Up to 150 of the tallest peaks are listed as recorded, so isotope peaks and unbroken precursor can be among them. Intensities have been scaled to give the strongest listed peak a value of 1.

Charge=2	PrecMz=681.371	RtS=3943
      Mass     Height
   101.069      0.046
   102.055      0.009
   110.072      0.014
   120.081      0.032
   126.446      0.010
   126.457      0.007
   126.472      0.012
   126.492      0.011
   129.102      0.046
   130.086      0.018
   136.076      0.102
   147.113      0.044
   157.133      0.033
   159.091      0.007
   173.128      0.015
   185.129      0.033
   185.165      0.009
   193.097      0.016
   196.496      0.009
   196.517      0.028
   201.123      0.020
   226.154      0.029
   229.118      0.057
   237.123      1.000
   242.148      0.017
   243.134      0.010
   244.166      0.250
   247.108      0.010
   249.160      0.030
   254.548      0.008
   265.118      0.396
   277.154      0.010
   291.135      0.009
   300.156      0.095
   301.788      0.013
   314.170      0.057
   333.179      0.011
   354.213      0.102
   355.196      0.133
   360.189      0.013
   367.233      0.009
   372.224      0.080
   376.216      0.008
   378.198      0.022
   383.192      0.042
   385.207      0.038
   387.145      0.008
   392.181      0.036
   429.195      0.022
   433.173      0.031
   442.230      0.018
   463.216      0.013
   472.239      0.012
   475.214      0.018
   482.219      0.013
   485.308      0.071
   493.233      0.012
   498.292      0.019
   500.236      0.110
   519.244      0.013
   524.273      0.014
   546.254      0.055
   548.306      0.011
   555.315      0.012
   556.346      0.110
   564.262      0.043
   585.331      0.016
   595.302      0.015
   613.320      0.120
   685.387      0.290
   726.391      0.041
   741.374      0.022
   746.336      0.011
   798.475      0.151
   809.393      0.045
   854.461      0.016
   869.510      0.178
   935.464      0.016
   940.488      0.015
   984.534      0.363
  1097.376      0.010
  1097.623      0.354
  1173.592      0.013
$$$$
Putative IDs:
1. TYLDAIEAIQPK - 99%
Protein's organism: Sordaria macrospora; Stretches of unproven order: T1-Y2
Ions assigned: 237.123 a2+ | 265.118 b2+ | 984.534 y9+ | 1097.623 y10+ | 685.387 y6+ | 244.166 y2+ | 869.510 y8+ | 798.475 y7+ | 355.196 y3-NH3+ | 556.346 y5+ | 136.076 imm(Y) | 354.213 y3-H2O+ | 300.156 int. LDA | 372.224 y3+ | 485.308 y4+ | 229.118 int. LD | 314.170 int. AIE | 546.254 b5-H2O+ | 129.102 y1-H2O+ | 101.069 imm(Q) | 147.113 y1+ | 564.262 b5+ | 385.207 int. AIEA | 392.181 int. YLD | 157.133 int. AI-CO | 185.129 int. AI | 249.160 int. YL-CO | 226.154 y2-H2O+ | 429.195 int. DAIE | 378.198 b3+ | 201.123 int. LD-CO | 130.086 y1-NH3+ | 475.214 b4-H2O+ | 442.230 int. EAIQ | 242.148 int. IQ | 463.216 int. YLDA | 360.189 b3-H2O+ | 493.233 b4+ | 277.154 int. YL | 243.134 int. IE | 247.108 b2-H2O+ | 102.055 imm(E)
Probable co-eluting peptide: VIHDNFTIVEGLM(ox)TTVHSYTATQK (4+, m/z 681.09): 376.216 y3+ | 548.306 y5+ | 935.464 y8+ | 940.488 b8+

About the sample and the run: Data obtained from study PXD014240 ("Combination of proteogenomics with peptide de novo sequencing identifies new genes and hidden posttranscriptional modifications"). Derived from Sordaria macrospora. The digestion used trypsin.